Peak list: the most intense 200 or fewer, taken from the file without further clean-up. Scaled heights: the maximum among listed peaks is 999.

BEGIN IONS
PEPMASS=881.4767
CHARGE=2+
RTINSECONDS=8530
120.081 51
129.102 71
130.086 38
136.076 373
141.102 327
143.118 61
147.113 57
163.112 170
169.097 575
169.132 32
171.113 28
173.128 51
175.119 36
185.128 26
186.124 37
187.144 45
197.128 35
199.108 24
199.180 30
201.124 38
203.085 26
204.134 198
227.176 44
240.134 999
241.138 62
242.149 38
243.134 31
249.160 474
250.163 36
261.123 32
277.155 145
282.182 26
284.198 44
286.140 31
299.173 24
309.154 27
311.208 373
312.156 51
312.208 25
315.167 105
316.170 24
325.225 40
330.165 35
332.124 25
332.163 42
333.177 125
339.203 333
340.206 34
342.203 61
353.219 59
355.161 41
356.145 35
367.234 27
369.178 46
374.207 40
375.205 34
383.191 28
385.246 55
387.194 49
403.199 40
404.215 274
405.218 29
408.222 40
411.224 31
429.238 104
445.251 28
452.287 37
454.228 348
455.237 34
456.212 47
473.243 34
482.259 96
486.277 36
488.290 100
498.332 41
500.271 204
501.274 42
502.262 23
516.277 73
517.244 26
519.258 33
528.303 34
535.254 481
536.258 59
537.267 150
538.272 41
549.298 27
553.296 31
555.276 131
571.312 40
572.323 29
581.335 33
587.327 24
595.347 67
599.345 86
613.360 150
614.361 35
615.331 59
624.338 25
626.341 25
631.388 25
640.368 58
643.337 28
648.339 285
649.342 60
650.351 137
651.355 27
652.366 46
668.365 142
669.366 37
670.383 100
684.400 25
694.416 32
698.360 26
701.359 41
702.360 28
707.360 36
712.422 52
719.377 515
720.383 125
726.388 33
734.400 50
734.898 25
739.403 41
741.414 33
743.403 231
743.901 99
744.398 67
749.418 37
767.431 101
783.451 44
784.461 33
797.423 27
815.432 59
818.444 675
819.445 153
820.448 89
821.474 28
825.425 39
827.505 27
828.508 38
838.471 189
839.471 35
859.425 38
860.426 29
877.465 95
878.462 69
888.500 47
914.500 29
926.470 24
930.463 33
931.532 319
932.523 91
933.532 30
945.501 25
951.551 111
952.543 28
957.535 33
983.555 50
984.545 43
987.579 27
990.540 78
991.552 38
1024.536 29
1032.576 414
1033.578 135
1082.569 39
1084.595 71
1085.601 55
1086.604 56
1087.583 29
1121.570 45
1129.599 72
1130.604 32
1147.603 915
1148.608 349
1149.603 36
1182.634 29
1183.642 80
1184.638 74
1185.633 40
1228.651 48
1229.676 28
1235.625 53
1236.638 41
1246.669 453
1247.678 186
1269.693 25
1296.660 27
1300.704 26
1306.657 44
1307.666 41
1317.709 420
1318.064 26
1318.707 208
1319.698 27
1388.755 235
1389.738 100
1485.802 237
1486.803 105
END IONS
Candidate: LYPAAVDTIVAIMAEGK
Match confidence: 99%
Monoisotopic mass: 1760.9383 Da
Intensity explained: 67%
Bond coverage: 15 of 16
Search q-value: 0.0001
Measured neutral mass: 1760.939 Da
Fragment matches: 240.134: int PAA | 1147.603: y11 | 818.444: y8 | 169.097: int PA | 719.377: y7 | 535.254: y5 | 249.160: a2 | 1246.669: y12 | 1317.709: y13 | 1032.576: y10 | 136.076: immonium Y | 1148.608: y11 iso1 | 454.228: int PAAVD | 339.203: int PAAV | 141.102: int PA-CO | 931.532: y9 | 648.339: y6 | 404.215: y4 | 1485.802: y15 | 1388.755: y14 | 743.403: y15^2 | 1318.707: y13 iso1 | 204.134: y2 | 1247.678: y12 iso1 | 819.445: y8 iso1 | 277.155: b2 | 650.351: y13-H2O^2 | 1033.578: y10 iso1 | 555.276: int PAAVDT | 333.177: y3 | 720.383: y7 iso1 | 315.167: y3-H2O | 1486.803: y15 iso1 | 429.238: int VDTI | 488.290: a5 | 743.901: y15^2 iso1 | 820.448: y8 iso2 | 516.277: b5 | 1129.599: y11-H2O | 129.102: y1-H2O | 744.398: y15^2 iso2 | 241.138: int PAA iso1 | 143.118: int AV-CO | 649.342: y6 iso1 | 536.258: y5 iso1 | 615.331: y12-NH3^2 | 147.113: y1 | 385.246: int TIVA | 312.156: int DTI-H2O | 734.400: y15-H2O^2 | 1228.651: y12-H2O | 284.198: int IVA | 332.163: int YPA | 701.359: y7-H2O | 403.199: int YPAA | 374.207: b3 | 242.149: int AAV | 130.086: y1-NH3 | 186.124: y2-H2O | 1149.603: y11 iso2 | 250.163: a2 iso1 | 330.165: int DTI | 340.206: int PAAV iso1 | 1130.604: y11-H2O iso1 | 261.123: int YP | 286.140: int AVD | 914.500: y9-NH3 | 405.218: y4 iso1 | 702.360: y7-H2O iso1 | 171.113: int AV | 517.244: y5-H2O | 203.085: int MA | 185.128: int AI | 734.898: y15-H2O^2 iso1 | 316.170: int AIM

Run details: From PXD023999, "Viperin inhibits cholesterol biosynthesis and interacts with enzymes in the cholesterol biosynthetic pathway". The sample derives from Homo sapiens. Conditions of this sample: strain: HEK293T; material: cells; genotype: 3x-FLAG-viperin overexpression; treatment: anti-FLAG pull-down; extract: anti-FLAG immunoprecipitation. Digestion protease: trypsin. Instrument: Orbitrap Fusion; fragmentation: HCD.